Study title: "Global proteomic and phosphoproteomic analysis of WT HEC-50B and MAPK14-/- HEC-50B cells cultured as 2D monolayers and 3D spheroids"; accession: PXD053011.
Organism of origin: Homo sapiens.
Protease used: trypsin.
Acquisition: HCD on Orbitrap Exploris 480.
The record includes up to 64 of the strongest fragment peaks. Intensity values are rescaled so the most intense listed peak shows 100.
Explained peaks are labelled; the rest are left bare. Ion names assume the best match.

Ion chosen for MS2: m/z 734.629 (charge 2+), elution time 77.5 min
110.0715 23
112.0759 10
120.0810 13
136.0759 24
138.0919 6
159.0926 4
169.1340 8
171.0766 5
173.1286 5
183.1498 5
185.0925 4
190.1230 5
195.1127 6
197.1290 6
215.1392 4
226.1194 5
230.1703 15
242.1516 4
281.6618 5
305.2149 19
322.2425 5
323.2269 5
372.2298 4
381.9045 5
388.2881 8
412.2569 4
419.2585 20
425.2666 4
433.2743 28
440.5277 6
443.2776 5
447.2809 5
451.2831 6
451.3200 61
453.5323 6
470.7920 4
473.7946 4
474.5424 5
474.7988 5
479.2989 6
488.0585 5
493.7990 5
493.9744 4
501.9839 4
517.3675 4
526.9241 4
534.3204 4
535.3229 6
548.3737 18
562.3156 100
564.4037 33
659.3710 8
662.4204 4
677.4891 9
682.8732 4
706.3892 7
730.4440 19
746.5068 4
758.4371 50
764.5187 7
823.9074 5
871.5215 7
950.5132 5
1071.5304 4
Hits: unknown
Precursor neutral mass: 1467.243 Da